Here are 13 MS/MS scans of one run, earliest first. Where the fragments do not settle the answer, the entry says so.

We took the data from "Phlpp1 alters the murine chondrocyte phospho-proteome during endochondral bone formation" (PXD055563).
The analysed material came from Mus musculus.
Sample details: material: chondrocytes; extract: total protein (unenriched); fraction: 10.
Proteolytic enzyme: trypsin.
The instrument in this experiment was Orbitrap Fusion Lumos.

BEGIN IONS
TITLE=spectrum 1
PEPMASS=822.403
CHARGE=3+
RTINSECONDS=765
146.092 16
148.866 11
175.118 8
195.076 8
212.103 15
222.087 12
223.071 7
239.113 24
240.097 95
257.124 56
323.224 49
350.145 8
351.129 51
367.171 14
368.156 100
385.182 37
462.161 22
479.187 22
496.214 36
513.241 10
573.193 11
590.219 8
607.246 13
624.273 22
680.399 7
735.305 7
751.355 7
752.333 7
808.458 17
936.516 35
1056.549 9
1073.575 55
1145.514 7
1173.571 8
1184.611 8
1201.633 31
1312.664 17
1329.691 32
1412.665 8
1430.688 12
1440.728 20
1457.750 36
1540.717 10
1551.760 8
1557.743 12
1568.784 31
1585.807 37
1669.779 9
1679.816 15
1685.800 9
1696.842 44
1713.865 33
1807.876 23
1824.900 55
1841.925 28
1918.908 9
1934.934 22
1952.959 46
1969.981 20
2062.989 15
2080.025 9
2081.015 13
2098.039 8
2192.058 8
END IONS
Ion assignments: no ion series assigned
Leading candidate: unknown

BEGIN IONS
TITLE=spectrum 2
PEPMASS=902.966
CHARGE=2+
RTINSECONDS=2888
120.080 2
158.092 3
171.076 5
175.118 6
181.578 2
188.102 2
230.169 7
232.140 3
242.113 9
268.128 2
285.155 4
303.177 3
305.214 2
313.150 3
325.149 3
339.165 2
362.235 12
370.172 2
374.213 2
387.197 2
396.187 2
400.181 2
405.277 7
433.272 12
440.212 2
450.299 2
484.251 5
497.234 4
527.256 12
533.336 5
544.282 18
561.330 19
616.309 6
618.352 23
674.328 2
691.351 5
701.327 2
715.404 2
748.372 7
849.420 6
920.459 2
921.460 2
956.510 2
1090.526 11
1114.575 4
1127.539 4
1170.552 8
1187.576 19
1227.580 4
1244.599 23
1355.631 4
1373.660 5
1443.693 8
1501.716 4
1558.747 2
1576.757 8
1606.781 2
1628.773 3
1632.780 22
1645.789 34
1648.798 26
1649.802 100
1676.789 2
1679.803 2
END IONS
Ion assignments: [(120.080, "F immonium"), (158.092, "y1-17"), (171.076, "int. P(+15.99)G"), (175.118, "y1"), (232.140, "y2"), (242.113, "int. P(+15.99)GA"), (268.128, "int. GPP(+15.99)"), (303.177, "y3"), (305.214, "tag ion"), (313.150, "int. P(+15.99)GAA"), (325.149, "int. GPP(+15.99)G"), (339.165, "int. PP(+15.99)GA"), (362.235, "b1"), (370.172, "int. P(+15.99)GAAG"), (374.213, "y4"), (396.187, "int. QGPP(+15.99)"), (400.181, "int. P(+15.99)GATG"), (405.277, "a2"), (433.272, "b2"), (440.212, "int. PP(+15.99)GAT"), (497.234, "int. PP(+15.99)GATG"), (527.256, "y6-17"), (533.336, "a3"), (544.282, "y6"), (561.330, "b3"), (618.352, "b4"), (674.328, "y7-17"), (691.351, "y7"), (715.404, "b5"), (748.372, "y8"), (849.420, "y9"), (920.459, "y10"), (921.460, "y10+i"), (956.510, "b8"), (1090.526, "y12"), (1114.575, "b10"), (1170.552, "y13-17"), (1187.576, "y13"), (1227.580, "y14-17"), (1244.599, "y14"), (1355.631, "y15-17"), (1443.693, "y16")]
Leading candidate: (+304.21)-GAQGPP(+15.99)GATGFP(+15.99)GAAGR
Confidence: 0.75
Other candidates: none in contention

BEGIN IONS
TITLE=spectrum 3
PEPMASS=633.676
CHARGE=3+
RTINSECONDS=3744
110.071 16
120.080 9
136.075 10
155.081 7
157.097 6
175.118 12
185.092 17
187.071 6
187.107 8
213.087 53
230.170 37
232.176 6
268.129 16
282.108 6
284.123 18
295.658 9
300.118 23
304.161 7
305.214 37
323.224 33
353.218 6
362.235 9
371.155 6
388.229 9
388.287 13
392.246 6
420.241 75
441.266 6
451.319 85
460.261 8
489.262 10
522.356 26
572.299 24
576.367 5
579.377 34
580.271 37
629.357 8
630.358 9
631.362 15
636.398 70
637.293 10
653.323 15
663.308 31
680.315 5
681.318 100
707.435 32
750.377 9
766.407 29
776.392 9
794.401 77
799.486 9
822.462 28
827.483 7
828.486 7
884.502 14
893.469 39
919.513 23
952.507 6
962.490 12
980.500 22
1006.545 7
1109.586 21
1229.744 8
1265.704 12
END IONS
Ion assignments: [(157.097, "int. SP-28"), (185.092, "int. SP"), (187.071, "int. DA"), (187.107, "int. VS"), (213.087, "int. PD"), (282.108, "int. SPD-18"), (284.123, "int. PDA"), (300.118, "int. SPD"), (305.214, "tag ion"), (371.155, "int. SPDA"), (392.246, "a1"), (420.241, "b1"), (451.319, "y1"), (460.261, "y7^2"), (522.356, "y2"), (579.377, "y3"), (580.271, "b2"), (636.398, "y4"), (653.323, "a3"), (663.308, "b3-18"), (681.318, "b3"), (707.435, "y5"), (766.407, "a4"), (776.392, "b4-18"), (794.401, "b4"), (822.462, "y6"), (893.469, "b5"), (919.513, "y7"), (952.507, "a6"), (962.490, "b6-18"), (980.500, "b6"), (1006.545, "y8")]
Leading candidate: (+304.21)-N(+0.98)C(+57.02)TIVSPDAGGAK(+304.21)
Confidence: 0.99
Other candidates: none in contention

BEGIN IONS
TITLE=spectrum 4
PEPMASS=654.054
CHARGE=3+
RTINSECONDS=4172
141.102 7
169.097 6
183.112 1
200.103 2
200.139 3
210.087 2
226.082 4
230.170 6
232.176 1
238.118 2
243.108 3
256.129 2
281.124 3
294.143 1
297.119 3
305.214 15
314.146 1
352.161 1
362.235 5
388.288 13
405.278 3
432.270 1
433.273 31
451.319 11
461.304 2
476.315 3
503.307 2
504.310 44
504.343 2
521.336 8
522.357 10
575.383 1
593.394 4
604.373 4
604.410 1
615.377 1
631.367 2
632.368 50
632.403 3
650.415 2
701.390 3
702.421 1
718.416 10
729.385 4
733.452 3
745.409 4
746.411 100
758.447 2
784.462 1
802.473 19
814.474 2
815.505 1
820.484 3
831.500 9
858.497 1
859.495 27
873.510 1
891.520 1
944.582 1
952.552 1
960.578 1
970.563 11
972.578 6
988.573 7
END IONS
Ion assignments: [(141.102, "int. PA-28"), (169.097, "int. PA"), (200.103, "int. AQ"), (238.118, "int. PAS-18"), (243.108, "int. QN"), (256.129, "int. PAS"), (305.214, "tag ion"), (314.146, "int. AQN"), (362.235, "b1"), (405.278, "a2"), (433.273, "b2"), (451.319, "y1"), (476.315, "a3"), (504.310, "b3"), (504.343, "y2-18"), (522.357, "y2"), (575.383, "y3-18"), (593.394, "y3"), (604.373, "a4"), (632.368, "b4"), (632.403, "y4-18"), (650.415, "y4"), (718.416, "a5"), (729.385, "b5-17"), (733.452, "y5"), (746.411, "b5"), (802.473, "y6-18"), (820.484, "y6"), (831.500, "a6"), (859.495, "b6"), (873.510, "y7-18"), (891.520, "y7"), (944.582, "a7"), (970.563, "y8-18"), (972.578, "b7"), (988.573, "y8")]
Leading candidate: (+304.21)-GAAQNIIPAST(-18.01)GAAK(+304.21)
Confidence: 0.75
Other candidates: (+304.21)-GAAQNIIPAS(-18.01)TGAAK(+304.21) (prob. 0.15)
The doubt is over which residue is modified.

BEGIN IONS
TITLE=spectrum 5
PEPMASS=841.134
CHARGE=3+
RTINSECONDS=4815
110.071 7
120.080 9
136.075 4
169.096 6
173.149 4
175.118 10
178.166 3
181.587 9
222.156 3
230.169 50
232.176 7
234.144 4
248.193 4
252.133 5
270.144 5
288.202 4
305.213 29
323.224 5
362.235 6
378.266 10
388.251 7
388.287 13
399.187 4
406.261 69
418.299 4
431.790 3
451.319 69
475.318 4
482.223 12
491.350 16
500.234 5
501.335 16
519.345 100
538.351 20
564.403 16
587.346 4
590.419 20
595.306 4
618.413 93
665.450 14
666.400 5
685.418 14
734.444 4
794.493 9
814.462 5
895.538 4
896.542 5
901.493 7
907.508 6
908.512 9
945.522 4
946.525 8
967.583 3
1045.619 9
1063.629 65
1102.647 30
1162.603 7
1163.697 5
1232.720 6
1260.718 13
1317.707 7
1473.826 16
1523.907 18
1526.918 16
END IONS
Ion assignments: [(110.071, "H immonium"), (120.080, "F immonium"), (305.213, "tag ion"), (451.319, "y1"), (538.351, "y2"), (587.346, "b5^2"), (685.418, "y3"), (814.462, "y4"), (901.493, "y5"), (1102.647, "b4"), (1162.603, "y7"), (1232.720, "a6"), (1260.718, "b6"), (1473.826, "b8")]
Leading candidate: (+304.21)-K(+304.21)HP(+15.99)DASVNFSEFSK(+304.21)
Confidence: 0.40
Other candidates: (+304.21)-K(+304.21)H(+15.99)PDASVNFSEFSK(+304.21) (prob. 0.35)
The doubt is over which residue is modified.

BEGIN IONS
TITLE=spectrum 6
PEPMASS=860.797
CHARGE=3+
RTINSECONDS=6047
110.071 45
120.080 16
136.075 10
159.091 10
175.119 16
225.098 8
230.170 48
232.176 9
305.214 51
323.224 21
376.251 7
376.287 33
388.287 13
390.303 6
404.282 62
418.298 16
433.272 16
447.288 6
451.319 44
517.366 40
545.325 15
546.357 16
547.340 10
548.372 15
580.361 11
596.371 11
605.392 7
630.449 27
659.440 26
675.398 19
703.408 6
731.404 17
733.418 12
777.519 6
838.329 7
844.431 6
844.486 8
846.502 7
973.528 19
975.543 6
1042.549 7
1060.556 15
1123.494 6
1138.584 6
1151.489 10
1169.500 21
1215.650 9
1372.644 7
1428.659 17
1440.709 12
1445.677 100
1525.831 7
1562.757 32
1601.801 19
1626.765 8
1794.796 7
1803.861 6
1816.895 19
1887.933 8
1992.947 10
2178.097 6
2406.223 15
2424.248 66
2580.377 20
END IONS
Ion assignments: [(120.080, "F immonium"), (305.214, "tag ion"), (376.287, "a1"), (404.282, "b1"), (451.319, "y1"), (517.366, "b2"), (580.361, "y2"), (630.449, "b3"), (777.519, "b4"), (1215.650, "y9"), (1601.801, "y13"), (1803.861, "y15"), (1816.895, "b15"), (1887.933, "b16"), (2580.377, "p")]
Leading candidate: (+304.21)-VLLFSDGNSQGATAEAIEK(+304.21) + a sodium ion in place of a proton (+21.982 Da) (site open)
Confidence: 0.90
Other candidates: none in contention

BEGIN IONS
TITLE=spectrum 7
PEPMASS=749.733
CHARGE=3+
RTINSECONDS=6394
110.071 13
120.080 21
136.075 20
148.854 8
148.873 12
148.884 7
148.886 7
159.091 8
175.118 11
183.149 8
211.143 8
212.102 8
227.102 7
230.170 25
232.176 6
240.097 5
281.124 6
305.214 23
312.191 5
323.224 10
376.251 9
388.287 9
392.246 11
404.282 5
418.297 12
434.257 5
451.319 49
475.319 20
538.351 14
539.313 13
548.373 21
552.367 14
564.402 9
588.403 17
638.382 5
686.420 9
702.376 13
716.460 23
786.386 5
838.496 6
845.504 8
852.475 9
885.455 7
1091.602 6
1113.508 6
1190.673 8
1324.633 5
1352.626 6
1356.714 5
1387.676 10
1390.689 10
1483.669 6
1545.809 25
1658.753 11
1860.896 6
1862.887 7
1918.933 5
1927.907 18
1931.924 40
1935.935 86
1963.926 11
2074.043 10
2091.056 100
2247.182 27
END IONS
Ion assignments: no ion series assigned
Leading candidate: unassigned

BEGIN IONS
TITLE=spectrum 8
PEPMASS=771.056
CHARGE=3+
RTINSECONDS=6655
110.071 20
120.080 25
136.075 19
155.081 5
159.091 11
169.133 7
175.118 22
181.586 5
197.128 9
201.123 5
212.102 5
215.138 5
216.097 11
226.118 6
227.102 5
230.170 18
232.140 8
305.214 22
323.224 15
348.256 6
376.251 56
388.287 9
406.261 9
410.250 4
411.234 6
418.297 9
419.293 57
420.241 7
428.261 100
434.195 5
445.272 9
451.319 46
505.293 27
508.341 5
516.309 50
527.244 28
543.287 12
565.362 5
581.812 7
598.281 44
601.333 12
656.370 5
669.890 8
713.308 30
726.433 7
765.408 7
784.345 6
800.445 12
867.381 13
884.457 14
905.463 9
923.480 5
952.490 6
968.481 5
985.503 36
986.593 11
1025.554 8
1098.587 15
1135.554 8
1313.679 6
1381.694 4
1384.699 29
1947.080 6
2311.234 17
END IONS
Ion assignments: [(169.133, "int. PV-28"), (175.118, "y1"), (197.128, "int. PV"), (201.123, "int. LS"), (215.138, "int. TL"), (216.097, "int. SQ"), (232.140, "y2"), (305.214, "tag ion"), (348.256, "a1"), (376.251, "b1"), (410.250, "y4-18"), (411.234, "y4-17"), (428.261, "y4"), (527.244, "b2"), (543.287, "y5"), (598.281, "b3"), (656.370, "y6"), (713.308, "b4"), (784.345, "b5"), (867.381, "b6-18"), (884.457, "y8"), (968.481, "y9-17"), (985.503, "y9"), (1098.587, "y10"), (1313.679, "y12")]
Leading candidate: (+304.21)-AC(+47.98)ADATLSQITNNIDPVGR
Confidence: 0.90
Other candidates: none in contention

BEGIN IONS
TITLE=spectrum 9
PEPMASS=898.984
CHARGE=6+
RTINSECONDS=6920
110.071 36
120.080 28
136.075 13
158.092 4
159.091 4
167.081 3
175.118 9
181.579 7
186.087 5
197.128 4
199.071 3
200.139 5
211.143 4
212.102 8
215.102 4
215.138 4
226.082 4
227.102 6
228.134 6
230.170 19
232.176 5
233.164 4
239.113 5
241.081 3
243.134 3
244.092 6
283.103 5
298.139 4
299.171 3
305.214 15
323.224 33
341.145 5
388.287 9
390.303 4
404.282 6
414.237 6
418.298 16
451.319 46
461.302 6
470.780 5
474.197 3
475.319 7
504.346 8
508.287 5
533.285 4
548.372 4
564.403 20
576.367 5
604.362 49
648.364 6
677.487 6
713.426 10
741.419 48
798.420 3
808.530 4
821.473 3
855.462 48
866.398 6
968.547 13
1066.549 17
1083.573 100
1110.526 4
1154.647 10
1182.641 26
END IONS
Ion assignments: [(110.071, "H immonium"), (120.080, "F immonium"), (158.092, "int. NA-28"), (186.087, "int. NA"), (197.128, "int. IT-18"), (200.139, "int. NI-28"), (212.102, "int. PN"), (215.102, "int. DV"), (215.138, "int. IT"), (226.082, "int. NE-18"), (228.134, "int. NI"), (239.113, "int. TH"), (243.134, "int. LE"), (244.092, "int. NE"), (299.171, "int. INA"), (305.214, "tag ion"), (390.303, "a1"), (418.298, "b1"), (451.319, "y1"), (474.197, "int. PNFN(+0.98)"), (475.319, "b2"), (504.346, "int. AK(+304.21)"), (533.285, "b7-18^2"), (564.403, "y2"), (576.367, "a3"), (604.362, "b3"), (648.364, "b9^2"), (677.487, "y3"), (713.426, "a4"), (741.419, "b4"), (798.420, "b12^2"), (808.530, "y4"), (855.462, "b5"), (968.547, "b6"), (1066.549, "b7-17"), (1083.573, "b7"), (1154.647, "a8"), (1182.641, "b8")]
Leading candidate: (+304.21)-LGEHNIDVLEGNEQFINAAK(+304.21)IITHPNFN(+0.98)GNTLDNDIMLIK(+304.21)
Confidence: 0.50
Other candidates: (+304.21)-LGEHNIDVLEGNEQFINAAK(+304.21)IITHPNFNGN(+0.98)TLDNDIMLIK(+304.21) (prob. 0.10); (+304.21)-LGEHNIDVLEGNEQFINAAK(+304.21)IITHPN(+0.98)FNGNTLDNDIMLIK(+304.21) (prob. 0.10); (+304.21)-LGEHNIDVLEGNEQFIN(+0.98)AAK(+304.21)IITHPNFNGNTLDNDIMLIK(+304.21) (prob. 0.10)

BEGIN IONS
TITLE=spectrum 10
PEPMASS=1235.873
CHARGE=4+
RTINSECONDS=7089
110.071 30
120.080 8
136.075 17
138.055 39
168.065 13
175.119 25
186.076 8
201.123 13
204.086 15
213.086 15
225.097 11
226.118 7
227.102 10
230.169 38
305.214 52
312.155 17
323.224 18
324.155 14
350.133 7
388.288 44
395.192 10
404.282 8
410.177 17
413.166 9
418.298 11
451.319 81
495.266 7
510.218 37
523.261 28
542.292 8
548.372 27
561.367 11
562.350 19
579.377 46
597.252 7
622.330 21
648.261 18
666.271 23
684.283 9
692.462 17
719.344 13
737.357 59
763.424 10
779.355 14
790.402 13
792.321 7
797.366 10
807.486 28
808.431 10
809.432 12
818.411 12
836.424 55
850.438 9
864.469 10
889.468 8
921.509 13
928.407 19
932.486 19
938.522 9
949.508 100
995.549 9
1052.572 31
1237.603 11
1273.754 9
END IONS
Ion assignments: [(110.071, "H immonium"), (136.075, "Y immonium"), (201.123, "int. SI"), (213.086, "int. PD"), (225.097, "b2"), (227.102, "int. PE"), (305.214, "tag ion"), (312.155, "int. PDV"), (324.155, "int. PPE"), (350.133, "int. YAD"), (395.192, "int. PPEA"), (410.177, "b4"), (413.166, "int. PEAD"), (451.319, "y1"), (495.266, "a5"), (510.218, "int. PPEAD"), (523.261, "b5"), (561.367, "y2-18"), (562.350, "y2-17"), (579.377, "y2"), (597.252, "int. PPEADS"), (622.330, "b6"), (692.462, "y3"), (719.344, "b7-18"), (737.357, "b7"), (763.424, "int. SDQK(+304.21)"), (807.486, "y4"), (808.431, "a8"), (818.411, "b8-18"), (836.424, "b8"), (921.509, "y5-17"), (932.486, "b9-17"), (938.522, "y5"), (949.508, "b9"), (995.549, "y6"), (1052.572, "y7")]
Leading candidate: HSNALVDVLPPEADSSIMMLTSDQK(+304.21)PDVMYADIGGMDIQK(+304.21)
Confidence: 0.90
Other candidates: none in contention

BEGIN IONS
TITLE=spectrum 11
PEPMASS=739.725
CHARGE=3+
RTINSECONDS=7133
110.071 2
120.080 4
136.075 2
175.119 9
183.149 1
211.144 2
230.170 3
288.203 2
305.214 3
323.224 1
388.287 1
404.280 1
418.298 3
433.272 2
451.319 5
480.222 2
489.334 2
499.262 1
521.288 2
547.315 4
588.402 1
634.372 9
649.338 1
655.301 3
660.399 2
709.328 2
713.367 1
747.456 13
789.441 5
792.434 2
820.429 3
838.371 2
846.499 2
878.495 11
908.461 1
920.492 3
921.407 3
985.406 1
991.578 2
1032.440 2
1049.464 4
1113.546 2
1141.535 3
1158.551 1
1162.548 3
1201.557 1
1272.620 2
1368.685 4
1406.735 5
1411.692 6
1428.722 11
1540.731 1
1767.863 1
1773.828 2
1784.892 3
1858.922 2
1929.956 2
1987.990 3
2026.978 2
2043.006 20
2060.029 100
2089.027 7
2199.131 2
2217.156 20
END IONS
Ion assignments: [(120.080, "F immonium"), (136.075, "Y immonium"), (175.119, "y1"), (288.203, "y2"), (305.214, "tag ion"), (433.272, "b1"), (499.262, "y4-17"), (547.315, "b2"), (660.399, "b3"), (792.434, "y6"), (920.492, "y7"), (1406.735, "y11"), (1540.731, "y12-17"), (1767.863, "y14-17"), (1784.892, "y14"), (1929.956, "b13"), (2217.156, "p")]
Leading candidate: (+304.21)-QNLEPLFEQYINNLR plus a sodium ion in place of a proton (+21.982 Da), site not determined
Confidence: 0.40
Other candidates: none in contention

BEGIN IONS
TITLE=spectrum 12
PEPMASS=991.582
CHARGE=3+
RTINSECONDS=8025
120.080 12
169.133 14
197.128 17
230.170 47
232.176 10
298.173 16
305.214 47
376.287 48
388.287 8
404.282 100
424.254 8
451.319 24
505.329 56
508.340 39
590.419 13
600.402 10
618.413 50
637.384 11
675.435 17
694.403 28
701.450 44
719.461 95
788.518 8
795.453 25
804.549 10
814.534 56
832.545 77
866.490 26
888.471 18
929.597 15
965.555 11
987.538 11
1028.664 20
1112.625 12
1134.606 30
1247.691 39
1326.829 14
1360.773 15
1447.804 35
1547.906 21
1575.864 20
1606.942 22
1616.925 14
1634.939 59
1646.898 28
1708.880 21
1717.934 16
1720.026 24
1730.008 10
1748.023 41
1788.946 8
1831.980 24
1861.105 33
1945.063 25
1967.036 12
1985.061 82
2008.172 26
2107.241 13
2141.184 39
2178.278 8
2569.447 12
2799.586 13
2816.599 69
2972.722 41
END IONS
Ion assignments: no ion series assigned
Leading candidate: unknown

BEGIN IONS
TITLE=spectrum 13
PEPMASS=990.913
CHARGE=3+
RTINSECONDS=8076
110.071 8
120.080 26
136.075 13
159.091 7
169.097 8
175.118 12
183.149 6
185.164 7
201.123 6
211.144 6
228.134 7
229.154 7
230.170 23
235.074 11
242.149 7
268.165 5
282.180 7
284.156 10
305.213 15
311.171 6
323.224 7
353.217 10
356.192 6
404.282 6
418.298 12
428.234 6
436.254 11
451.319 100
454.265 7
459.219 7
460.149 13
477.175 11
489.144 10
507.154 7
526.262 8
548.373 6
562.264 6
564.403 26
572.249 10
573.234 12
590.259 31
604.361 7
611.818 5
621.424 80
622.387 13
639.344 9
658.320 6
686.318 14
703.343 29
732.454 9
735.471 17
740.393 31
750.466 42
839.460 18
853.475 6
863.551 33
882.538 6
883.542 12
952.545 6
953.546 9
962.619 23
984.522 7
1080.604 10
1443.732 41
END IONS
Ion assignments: [(169.097, "int. PA"), (183.149, "int. IP-28"), (211.144, "int. IP"), (228.134, "int. NI"), (235.074, "b2"), (242.149, "int. IAG"), (282.180, "int. IPA"), (305.213, "tag ion"), (353.217, "int. PAIA"), (356.192, "int. AGNI"), (451.319, "y1"), (454.265, "int. PAIAT"), (460.149, "b5-17"), (477.175, "b5"), (526.262, "b6-64"), (562.264, "a6"), (564.403, "y2"), (572.249, "b6-18"), (573.234, "b6-17"), (590.259, "b6"), (621.424, "y3"), (639.344, "b7-64"), (686.318, "b7-17"), (703.343, "b7"), (732.454, "y4-18"), (750.466, "y4"), (863.551, "y5"), (962.619, "y6"), (984.522, "b10")]
Leading candidate: SM(+15.99)AGNIIPAIATTNAVIAGLIVLEGLK(+304.21)
Confidence: 0.90
Other candidates: none in contention